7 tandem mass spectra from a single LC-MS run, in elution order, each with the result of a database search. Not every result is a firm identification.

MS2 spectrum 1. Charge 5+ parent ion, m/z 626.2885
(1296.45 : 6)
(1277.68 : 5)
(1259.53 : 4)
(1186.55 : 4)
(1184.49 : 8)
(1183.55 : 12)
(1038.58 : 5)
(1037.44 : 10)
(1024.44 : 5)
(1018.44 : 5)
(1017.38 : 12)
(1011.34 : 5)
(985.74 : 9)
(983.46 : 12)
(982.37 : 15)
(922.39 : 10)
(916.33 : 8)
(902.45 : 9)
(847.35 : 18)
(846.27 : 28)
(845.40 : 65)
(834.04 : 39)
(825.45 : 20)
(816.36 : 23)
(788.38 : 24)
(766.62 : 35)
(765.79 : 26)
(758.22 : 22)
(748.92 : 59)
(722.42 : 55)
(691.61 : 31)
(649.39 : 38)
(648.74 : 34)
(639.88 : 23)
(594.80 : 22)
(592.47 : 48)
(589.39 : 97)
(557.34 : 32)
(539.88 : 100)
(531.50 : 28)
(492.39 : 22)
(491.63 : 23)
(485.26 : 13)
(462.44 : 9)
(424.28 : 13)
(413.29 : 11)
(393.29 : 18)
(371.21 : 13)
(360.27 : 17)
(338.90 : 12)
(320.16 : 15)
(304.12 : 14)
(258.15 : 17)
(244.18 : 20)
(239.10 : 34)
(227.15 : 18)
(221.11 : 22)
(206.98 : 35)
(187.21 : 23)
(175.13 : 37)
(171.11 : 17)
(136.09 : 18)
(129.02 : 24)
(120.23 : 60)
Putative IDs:
  HTM(+15.99)HVGR(+14.02)GGDVFGDTSFLSNHGGSSGSTHR - 0.80
Peaks accounted for: y1 = 175.13, y3 = 413.29, y5 = 557.34, y8 = 788.38, y9 = 845.40, y10 = 982.37, y12 = 1183.55, y12++ = 592.47, y15++ = 765.79, y16++ = 816.36, y18++ = 902.45, b2 = 239.10, b10++ = 539.88, b11++ = 589.39, b13++ = 691.61, b14++ = 748.92, b17++ = 916.33, b2-H2O = 221.11, b16-H2O++ = 834.04, y21+++ or y14++ = 722.42, y9 isotope = 846.27, y10 isotope = 983.46, y12 isotope = 1184.49

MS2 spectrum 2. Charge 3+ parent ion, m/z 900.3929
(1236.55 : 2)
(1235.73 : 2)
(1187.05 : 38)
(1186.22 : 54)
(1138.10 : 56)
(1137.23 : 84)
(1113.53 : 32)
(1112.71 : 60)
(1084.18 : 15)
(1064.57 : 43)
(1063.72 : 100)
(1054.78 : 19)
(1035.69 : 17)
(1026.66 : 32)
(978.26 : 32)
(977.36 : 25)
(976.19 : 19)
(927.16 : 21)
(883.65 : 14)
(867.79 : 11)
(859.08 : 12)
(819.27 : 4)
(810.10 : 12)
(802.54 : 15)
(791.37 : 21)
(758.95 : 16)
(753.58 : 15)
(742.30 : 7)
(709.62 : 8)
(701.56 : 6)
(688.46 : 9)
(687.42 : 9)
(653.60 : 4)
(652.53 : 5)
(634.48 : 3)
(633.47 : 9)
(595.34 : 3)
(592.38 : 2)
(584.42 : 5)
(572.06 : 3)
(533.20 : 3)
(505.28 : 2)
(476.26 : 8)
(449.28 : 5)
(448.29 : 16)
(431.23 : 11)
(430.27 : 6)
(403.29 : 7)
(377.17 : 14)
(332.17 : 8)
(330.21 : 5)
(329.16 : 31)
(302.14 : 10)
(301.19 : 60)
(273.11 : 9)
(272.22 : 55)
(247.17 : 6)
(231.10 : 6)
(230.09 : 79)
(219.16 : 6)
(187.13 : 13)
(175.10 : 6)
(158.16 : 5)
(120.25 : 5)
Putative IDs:
  GGDVFGDTSFLSNHGGSSGSTHRS(+79.97)PR - 0.50
  GGDVFGDTSFLSNHGGSS(+79.97)GSTHRSPR - 0.25
  GGDVFGDTSFLSNHGGS(+79.97)SGSTHRSPR - 0.20
These differ only in where the modification sits.
Peaks accounted for, taking the likeliest candidate: y1 = 175.10, y2 = 272.22, y4 = 595.34, y8 = 977.36, y12++ = 633.47, y14++ = 758.95, y15++ = 802.54, y16++ = 859.08, y18++ = 976.19, y19++ = 1026.66, y20++ = 1084.18, y21++ = 1112.71, y22++ = 1186.22, y23++ = 1235.73, b3 = 230.09, b4 = 329.16, b5 = 476.26, b6 = 533.20, y1-NH3 = 158.16, y12-H3PO4++ = 584.42, y15-H3PO4++ = 753.58, y17-H3PO4++ = 883.65, y18-H3PO4++ = 927.16, y21-H3PO4++ = 1063.72, y22-H3PO4++ = 1137.23, a4 = 301.19, a5 = 448.29, a6 = 505.28, y22+++ or y23-H3PO4+++ = 791.37, precursor-H3PO4+++ = 867.79

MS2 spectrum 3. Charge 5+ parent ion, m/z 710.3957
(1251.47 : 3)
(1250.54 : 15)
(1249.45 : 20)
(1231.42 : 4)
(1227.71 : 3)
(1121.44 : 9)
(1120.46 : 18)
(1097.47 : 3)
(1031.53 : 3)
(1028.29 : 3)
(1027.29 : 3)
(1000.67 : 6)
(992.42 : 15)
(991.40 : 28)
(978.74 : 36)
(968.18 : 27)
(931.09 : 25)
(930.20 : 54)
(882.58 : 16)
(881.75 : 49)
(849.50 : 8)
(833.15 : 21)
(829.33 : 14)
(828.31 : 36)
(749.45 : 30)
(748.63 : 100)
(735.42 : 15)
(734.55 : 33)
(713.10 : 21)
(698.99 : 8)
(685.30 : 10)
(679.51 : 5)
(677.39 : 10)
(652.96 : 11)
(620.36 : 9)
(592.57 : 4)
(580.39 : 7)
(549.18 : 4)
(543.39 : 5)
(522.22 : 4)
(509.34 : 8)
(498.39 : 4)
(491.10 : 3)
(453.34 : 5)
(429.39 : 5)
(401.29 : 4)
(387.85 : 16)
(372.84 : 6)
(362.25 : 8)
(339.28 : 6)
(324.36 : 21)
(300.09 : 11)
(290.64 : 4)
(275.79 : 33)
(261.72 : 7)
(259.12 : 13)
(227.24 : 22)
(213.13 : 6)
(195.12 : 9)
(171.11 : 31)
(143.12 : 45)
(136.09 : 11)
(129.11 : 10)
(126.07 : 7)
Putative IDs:
  GR(+14.02)GAPPPPPSRAPTAAPPPPPPSRPSVAVPPPPPNR - 0.80
Peaks accounted for: y5 = 580.39, y5++ = 290.64, y6 = 677.39, y7++ = 387.85, y12 = 1227.71, y16++ = 833.15, y17++ = 881.75, y18++ = 930.20, y18+++ = 620.36, y19++ = 978.74, y19+++ = 652.96, y20++ = 1027.29, y20+++ = 685.30, y29+++ = 968.18, b3++ = 143.12, b5 = 453.34, b5++ = 227.24, b6++ = 275.79, b7++ = 324.36, b8++ = 372.84, b15++ = 713.10, b16++ = 748.63, b21++ = 991.40

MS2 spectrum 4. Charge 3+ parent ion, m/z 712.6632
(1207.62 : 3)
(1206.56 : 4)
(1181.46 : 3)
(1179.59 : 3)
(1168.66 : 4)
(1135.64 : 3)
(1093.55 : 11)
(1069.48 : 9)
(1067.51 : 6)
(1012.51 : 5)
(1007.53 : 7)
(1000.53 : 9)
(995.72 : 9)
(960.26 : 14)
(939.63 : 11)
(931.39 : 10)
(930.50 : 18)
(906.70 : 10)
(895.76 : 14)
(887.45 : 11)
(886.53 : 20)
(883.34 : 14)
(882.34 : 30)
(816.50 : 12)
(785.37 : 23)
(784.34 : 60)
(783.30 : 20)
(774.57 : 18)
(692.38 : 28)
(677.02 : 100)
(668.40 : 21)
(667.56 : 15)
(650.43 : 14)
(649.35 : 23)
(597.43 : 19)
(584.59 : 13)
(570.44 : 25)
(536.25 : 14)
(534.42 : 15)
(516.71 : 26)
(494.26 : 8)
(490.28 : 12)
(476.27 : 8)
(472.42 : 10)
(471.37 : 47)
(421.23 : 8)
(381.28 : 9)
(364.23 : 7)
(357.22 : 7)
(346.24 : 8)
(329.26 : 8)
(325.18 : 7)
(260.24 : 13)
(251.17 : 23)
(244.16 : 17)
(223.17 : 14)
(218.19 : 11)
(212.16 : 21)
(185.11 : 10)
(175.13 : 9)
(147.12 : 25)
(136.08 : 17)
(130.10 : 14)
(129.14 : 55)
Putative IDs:
  KYEDIC[+31.9898]PSTHNMDVPNIK - 0.40
Peaks accounted for: y1 = 147.12, y2 = 260.24, y4 = 471.37, y5 = 570.44, y7 = 816.50, y8 = 930.50, y9 = 1067.51, y10 = 1168.66, y12++ = 677.02, b3 = 421.23, b4 = 536.25, b5 = 649.35, b5++ = 325.18, b6 = 784.34, b9 = 1069.48, b10 = 1206.56, b15++ = 882.34, y1-H2O = 129.14, y3-NH3 = 357.22, y9++ or y14+++ = 534.42, b17++ or y17-H2O++ = 995.72, immonium Y = 136.08, y4 isotope = 472.42, b6 isotope = 785.37, y8 isotope = 931.39, b10 isotope = 1207.62

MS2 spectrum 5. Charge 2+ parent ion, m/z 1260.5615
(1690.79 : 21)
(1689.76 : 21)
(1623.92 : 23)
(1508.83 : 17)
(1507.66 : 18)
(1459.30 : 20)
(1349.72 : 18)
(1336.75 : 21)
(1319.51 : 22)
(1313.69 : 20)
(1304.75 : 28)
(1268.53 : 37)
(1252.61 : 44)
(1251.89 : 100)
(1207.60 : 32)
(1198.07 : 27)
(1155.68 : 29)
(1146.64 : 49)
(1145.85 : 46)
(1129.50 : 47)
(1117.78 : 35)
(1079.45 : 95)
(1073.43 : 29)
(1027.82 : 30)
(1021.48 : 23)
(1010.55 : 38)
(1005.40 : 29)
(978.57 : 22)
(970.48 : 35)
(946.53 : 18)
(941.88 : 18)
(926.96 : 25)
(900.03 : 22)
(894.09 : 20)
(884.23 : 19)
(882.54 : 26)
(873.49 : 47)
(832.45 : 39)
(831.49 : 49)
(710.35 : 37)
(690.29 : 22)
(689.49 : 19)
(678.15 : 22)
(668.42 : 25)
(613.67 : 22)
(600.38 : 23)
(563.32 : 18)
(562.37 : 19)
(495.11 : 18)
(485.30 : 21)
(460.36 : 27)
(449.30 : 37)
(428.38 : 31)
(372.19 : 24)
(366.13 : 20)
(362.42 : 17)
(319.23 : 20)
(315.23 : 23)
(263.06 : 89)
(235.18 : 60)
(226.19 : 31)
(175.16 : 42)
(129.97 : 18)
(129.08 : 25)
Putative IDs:
  YVVSMGSCANGGGYYHYSYSVVR isolated at M+1 - 0.90
Peaks accounted for: y1 = 175.16, y4 = 460.36, y6 = 710.35, y7 = 873.49, y8 = 1010.55, y10 = 1336.75, y13 = 1507.66, y17++ = 941.88, y18++ = 970.48, y20++ = 1079.45, b2 = 263.06, b3 = 362.42, b4 = 449.30, y9-H2O = 1155.68, b5-H2O = 562.37, a2 = 235.18, y13 isotope = 1508.83

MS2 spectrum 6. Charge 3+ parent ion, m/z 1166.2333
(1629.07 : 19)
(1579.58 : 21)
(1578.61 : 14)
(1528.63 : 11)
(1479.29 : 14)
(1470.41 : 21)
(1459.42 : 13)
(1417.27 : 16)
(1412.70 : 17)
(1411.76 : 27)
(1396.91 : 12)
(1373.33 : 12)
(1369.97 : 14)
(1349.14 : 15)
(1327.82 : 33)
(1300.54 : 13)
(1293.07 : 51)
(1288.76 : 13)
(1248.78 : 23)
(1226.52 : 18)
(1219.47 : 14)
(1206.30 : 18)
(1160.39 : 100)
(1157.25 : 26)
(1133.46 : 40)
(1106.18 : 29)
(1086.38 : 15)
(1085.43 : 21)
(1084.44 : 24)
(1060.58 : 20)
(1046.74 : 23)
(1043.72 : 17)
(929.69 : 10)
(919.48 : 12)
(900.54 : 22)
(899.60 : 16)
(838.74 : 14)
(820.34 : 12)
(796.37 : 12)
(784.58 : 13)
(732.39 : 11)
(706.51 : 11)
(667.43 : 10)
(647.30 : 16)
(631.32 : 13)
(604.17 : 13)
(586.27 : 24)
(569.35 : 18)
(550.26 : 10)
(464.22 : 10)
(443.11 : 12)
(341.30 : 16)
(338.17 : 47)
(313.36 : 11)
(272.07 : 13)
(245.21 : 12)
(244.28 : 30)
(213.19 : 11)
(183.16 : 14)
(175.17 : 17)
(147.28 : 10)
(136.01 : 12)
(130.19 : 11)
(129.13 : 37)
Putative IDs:
  KLVTDQNISENWRVDSAATSGYEIGNPPDYR isolated at M+1 - 0.85
Peaks accounted for: y1 = 175.17, y2 = 338.17, y4 = 550.26, y5 = 647.30, y9 = 1060.58, y23++ = 1293.07, y24++ = 1349.14, y26++ = 1470.41, y28++ = 1578.61, b3 = 341.30, b6-H2O = 667.43, b12-NH3 = 1411.76, a3 = 313.36, immonium Y = 136.01, b12-NH3 isotope = 1412.70

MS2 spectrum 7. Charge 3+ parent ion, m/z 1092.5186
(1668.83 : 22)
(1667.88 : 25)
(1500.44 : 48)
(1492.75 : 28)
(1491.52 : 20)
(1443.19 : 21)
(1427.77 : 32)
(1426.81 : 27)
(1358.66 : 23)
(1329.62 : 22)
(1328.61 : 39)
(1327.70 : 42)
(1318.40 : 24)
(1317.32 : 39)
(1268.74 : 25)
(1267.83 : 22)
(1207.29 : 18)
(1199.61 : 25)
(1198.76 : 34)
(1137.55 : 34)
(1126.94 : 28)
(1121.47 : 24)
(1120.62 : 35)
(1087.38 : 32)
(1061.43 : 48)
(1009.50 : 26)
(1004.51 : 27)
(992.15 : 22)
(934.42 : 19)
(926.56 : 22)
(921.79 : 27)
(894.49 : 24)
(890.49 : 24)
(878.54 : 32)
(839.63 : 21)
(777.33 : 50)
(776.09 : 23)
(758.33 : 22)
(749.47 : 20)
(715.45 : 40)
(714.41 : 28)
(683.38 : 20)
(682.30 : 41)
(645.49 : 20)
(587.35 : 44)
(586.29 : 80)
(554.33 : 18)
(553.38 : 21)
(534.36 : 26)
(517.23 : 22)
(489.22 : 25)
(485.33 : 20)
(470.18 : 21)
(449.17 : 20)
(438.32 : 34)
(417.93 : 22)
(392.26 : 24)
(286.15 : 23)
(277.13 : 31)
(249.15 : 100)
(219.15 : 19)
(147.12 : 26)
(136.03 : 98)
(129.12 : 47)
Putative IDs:
  YLDGLTAERTSQNSELNN(+0.98)MQDLVEDYKK - 0.35
  YLDGLTAERTSQN(+0.98)SELNNMQDLVEDYKK - 0.20
  YLDGLTAERTSQ(+0.98)NSELNNMQDLVEDYKK - 0.15
  YLDGLTAERTSQNSELN(+0.98)NMQDLVEDYKK - 0.15
These differ only in where the modification sits.
Peaks accounted for, taking the likeliest candidate: y1 = 147.12, y3 = 438.32, y4 = 553.38, y5 = 682.30, y7 = 894.49, y8 = 1009.50, y9 = 1137.55, y10 = 1268.74, y12++ = 749.47, y20++ = 1207.29, y26++ = 1500.44, b2 = 277.13, b3 = 392.26, b4 = 449.17, b10 = 1120.62, b18++ = 1004.51, y1-H2O = 129.12, a2 = 249.15, b19-H2O++ or b19-NH3++ = 1061.43, immonium Y = 136.03, y5 isotope = 683.38, b10 isotope = 1121.47

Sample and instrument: Taxonomy: Homo sapiens. The study asks whether the two splice isoforms of CDC42, the ubiquitous (CDC42u) and the brain isoform (CDC42b), bind different partners. GFP-tagged constitutively active forms of each isoform, and a GFP-only control, were expressed in HEK cells and pulled down with GFP-Trap beads. Co-precipitated proteins were identified by LC-MS/MS with 4 replicates per condition. GFP-Trap pull-down from transfected HEK cell lysates, on-bead trypsin/LysC digestion, C18 StageTip desalting; nanoLC C18 50 cm, 100 min gradient, Orbitrap Fusion with HCD and ion-trap MS/MS; Sequest HT/Proteome Discoverer search results (.msf). Recorded for this sample: strain: HEK; material: cell lysate; extract: GFP-Trap immunoprecipitation, on-bead trypsin/LysC digest; time: 2 days after transfection. The sample was digested using trypsin. Setup: Orbitrap Fusion, HCD. Fragment tolerance: 0.5 m/z.